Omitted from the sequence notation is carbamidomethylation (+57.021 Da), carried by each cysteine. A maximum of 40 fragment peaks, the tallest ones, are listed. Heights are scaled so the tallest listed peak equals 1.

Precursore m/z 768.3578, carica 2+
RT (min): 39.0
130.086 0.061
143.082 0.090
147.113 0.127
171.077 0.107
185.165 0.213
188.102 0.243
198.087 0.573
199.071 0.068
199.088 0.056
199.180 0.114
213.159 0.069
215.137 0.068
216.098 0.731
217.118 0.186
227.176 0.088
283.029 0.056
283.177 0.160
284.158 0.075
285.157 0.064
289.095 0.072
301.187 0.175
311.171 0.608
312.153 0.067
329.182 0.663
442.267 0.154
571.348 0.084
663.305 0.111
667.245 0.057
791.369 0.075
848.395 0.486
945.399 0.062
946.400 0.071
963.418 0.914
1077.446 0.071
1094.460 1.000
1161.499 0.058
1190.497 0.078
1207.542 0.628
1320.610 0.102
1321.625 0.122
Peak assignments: y1-NH3 at 130.09; y1 at 147.11; a2 at 188.10; b2-H2O at 198.09; b2-NH3 at 199.07; IL-CO internal at 199.18; TI internal at 215.14; b2 at 216.10; IL internal at 227.18; QC internal at 289.10; a3 at 301.19; b3-H2O at 311.17; b3-NH3 at 312.15; b3 at 329.18; b4 at 442.27; y5 at 663.31; y6 at 791.37; y7 at 848.40; y8-H2O at 945.40; y8-NH3 at 946.40; y8 at 963.42; y9 at 1094.46; b10 at 1161.50; y10 at 1207.54
Top candidate: NTILMN[Deamidated]GQCQEVK
Confidence: 99%
Modifications: deamidation on N6
Theoretical neutral mass: 1534.7120 Da
Precursor error: -7.1 ppm
Explained intensity: 82%
Species: Loxodonta africana

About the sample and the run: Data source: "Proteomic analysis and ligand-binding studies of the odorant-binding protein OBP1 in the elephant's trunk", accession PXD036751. This one is from Loxodonta africana. Proteomic characterisation of proteins in African elephant trunk wash, focused on the odorant-binding protein OBP1 and its post-translational modifications (acetylation, phosphorylation, O-glycosylation). Trunk wash proteins were separated by SDS-PAGE or anion-exchange chromatography and analysed by nanoLC-MS/MS; recombinant OBP1 expressed in Pichia pastoris was compared for modifications and ligand binding. Cleavage enzyme: trypsin. For these measurements the instrument was Q Exactive Plus and fragmentation was done by HCD.